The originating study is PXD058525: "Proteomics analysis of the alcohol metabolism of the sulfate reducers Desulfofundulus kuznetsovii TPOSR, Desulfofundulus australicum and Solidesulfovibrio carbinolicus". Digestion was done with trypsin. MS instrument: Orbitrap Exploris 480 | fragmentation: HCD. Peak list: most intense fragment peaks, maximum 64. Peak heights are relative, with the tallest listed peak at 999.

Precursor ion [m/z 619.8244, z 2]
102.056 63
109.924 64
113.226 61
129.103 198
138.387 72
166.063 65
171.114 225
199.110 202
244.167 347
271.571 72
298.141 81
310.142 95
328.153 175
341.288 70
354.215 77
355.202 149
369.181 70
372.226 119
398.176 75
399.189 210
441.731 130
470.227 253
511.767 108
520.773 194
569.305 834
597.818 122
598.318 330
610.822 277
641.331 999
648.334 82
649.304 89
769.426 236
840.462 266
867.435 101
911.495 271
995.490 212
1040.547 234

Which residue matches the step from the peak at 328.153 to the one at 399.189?
The two peaks differ by 71.036; this matches alanine (A), residue mass 71.037.

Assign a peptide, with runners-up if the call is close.
TPEAAKPGDQPK, very high

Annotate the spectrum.
102.056 -> imm(E), 129.103 -> y1-H2O, 171.114 -> a2, 199.110 -> b2, 244.167 -> y2, 298.141 -> internal-PEA, 310.142 -> b3-H2O, 328.153 -> b3, 354.215 -> y3-H2O, 355.202 -> y3-NH3, 369.181 -> internal-PEAA, 372.226 -> y3, 399.189 -> b4, 470.227 -> b5, 511.767 -> y10-H2O²⁺, 520.773 -> y10²⁺, 569.305 -> y11²⁺, 598.318 -> b6, 610.822 -> parent-H2O²⁺, 641.331 -> y6, 769.426 -> y7, 840.462 -> y8, 867.435 -> b9, 911.495 -> y9, 995.490 -> b10, 1040.547 -> y10

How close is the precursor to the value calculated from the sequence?
The calculated m/z comes out at 619.8224, for an error of +3.2 ppm.